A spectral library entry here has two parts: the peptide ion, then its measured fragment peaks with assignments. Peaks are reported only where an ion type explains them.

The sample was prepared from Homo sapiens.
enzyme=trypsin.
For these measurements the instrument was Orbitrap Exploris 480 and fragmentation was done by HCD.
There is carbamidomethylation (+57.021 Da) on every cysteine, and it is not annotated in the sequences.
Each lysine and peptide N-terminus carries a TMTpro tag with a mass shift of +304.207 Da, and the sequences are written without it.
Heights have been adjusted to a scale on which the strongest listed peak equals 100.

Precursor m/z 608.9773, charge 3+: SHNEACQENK
110.071=26 [H immonium]
216.098=4 [internal-NE-CO]
226.082=6 [internal-NE-H2O]
232.075=3 [internal-AC]
244.093=10 [internal-NE]
252.109=4 [internal-HN]
256.151=3 [b2-H2O 2+]
258.108=3 [internal-QE]
265.156=41 [b2 2+]
289.097=8 [internal-CQ]
297.119=7 [internal-NEA-H2O]
305.215=30 [intact tag]
313.173=4 [b3-H2O 2+]
315.130=7 [internal-NEA]
322.178=100 [b3 2+]
364.252=5 [a1]
377.695=5 [b4-H2O 2+]
378.185=12 [b4-NH3 2+]
386.699=97 [b4 2+]
392.247=40 [b1]
402.730=3 [y4-H2O 2+]
413.213=6 [b5-H2O 2+]
413.704=13 [b5-NH3 2+]
418.139=3 [internal-CQE]
422.218=47 [b5 2+]
451.320=31 [y1]
501.311=14 [a2]
502.233=7 [b6 2+]
511.295=8 [b2-H2O]
529.306=50 [b2]
548.336=7 [y2-NH3]
565.363=38 [y2]
615.353=4 [a3]
643.349=16 [b3]
676.396=8 [y3-H2O]
677.379=3 [y3-NH3]
694.406=25 [y3]
744.397=8 [a4]
772.391=21 [b4]
804.455=3 [y4-H2O]
805.438=13 [y4-NH3]
815.433=3 [a5]
822.464=10 [y4]
826.402=3 [b5-NH3]
843.428=15 [b5]
965.469=3 [y5-NH3]
975.464=3 [a6]
982.496=6 [y5]
1003.461=4 [b6]
1053.532=3 [y6]
Probability correct: 99%

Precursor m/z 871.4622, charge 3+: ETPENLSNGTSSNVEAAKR
112.086=9 [R-NH3 immonium]
175.118=58 [y1]
305.213=35 [intact tag]
341.145=33 [internal-PEN]
375.251=8 [y4 2+]
406.261=17 [a1]
434.256=72 [b1]
442.192=7 [internal-TPEN]
507.309=18 [a2]
517.293=9 [b2-H2O]
535.304=100 [b2]
633.361=7 [y9 2+]
678.454=8 [y3]
712.395=14 [y11 2+]
749.495=18 [y4]
761.399=34 [b4]
769.414=14 [y12 2+]
812.933=14 [y13 2+]
861.512=7 [y5-NH3]
865.788=18 [precursor-NH3 3+]
875.441=47 [b5]
878.534=25 [y5]
926.493=12 [y15 2+]
960.531=7 [a6]
977.605=10 [y6]
988.523=21 [b6]
1030.537=9 [y17-H2O 2+]
1031.031=15 [y17-NH3 2+]
1039.544=25 [y17 2+]
1074.627=7 [y7-NH3]
1075.556=10 [b7]
1081.063=7 [y18-H2O 2+]
1091.650=11 [y7]
1178.677=20 [y8]
1219.620=12 [b18 2+]
1265.704=23 [y9]
1366.763=9 [y10]
1423.780=21 [y11]
1537.828=14 [y12]
1624.853=34 [y13]
1737.942=6 [y14]
1738.945=8 [y14 isotope]
1851.982=10 [y15]
2078.059=10 [y17]
Probability correct: 99%

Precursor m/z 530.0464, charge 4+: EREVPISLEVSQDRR
112.087=12 [R-NH3 immonium]
166.114=100 [y2 2+]
173.128=6 [internal-IS-CO]
175.119=30 [y1]
183.113=3 [internal-IS-H2O]
183.149=13 [internal-PI-CO]
201.123=7 [internal-IS]
211.144=4 [internal-PI]
216.098=2 [internal-SQ]
223.627=2 [y3 2+]
280.166=4 [internal-PIS-H2O]
295.683=6 [b2 2+]
298.176=6 [internal-PIS]
305.214=3 [intact tag]
313.209=3 [y2-H2O]
314.193=8 [y2-NH3]
330.166=3 [internal-SLE]
331.172=5 [y5 2+]
331.220=15 [y2]
360.204=10 [b3 2+]
380.706=18 [y6 2+]
409.738=15 [b4 2+]
429.218=2 [y3-NH3]
434.257=7 [b1]
445.228=3 [y7 2+]
458.264=5 [b5 2+]
487.226=2 [internal-SQDR]
501.771=3 [y8 2+]
514.806=10 [b6 2+]
540.302=2 [internal-PISLE]
545.286=9 [y9 2+]
549.317=10 [b7-H2O 2+]
557.278=4 [y4-NH3]
558.322=24 [b7 2+]
561.976=2 [y14 3+]
562.311=3 [y14 3+ isotope]
573.331=6 [b2-NH3]
601.829=6 [y10 2+]
605.860=3 [b8-H2O 2+]
614.865=11 [b8 2+]
641.348=3 [y11-H2O 2+]
643.327=4 [y5-H2O]
644.310=20 [y5-NH3]
650.354=22 [y11 2+]
661.340=7 [y5]
679.386=20 [b9 2+]
699.890=3 [y12 2+]
702.374=13 [b3-NH3]
742.396=2 [y6-H2O]
743.379=9 [y6-NH3]
764.407=4 [y13 2+]
801.442=5 [b4-NH3]
872.423=7 [y7-NH3]
893.974=4 [b13 2+]
985.509=2 [y8-NH3]
1072.533=6 [y9-NH3]
1115.638=4 [b7]
Probability correct: 99%

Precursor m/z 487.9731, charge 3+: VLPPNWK
159.091=31 [W immonium]
184.108=2 [internal-PN-CO]
195.113=2 [internal-PP]
212.103=8 [internal-PN]
305.214=16 [intact tag]
309.155=8 [internal-PPN]
310.690=5 [y2-NH3 2+]
376.288=21 [a1]
404.282=85 [b1]
416.237=2 [y4-NH3 2+]
424.751=2 [y4 2+]
451.319=33 [y1]
464.764=2 [y5-NH3 2+]
473.277=2 [y5 2+]
517.366=100 [b2]
637.399=13 [y2]
734.415=5 [y3-NH3]
751.441=6 [y3]
825.514=1 [b5]
831.467=6 [y4-NH3]
848.494=6 [y4]
Probability correct: 99%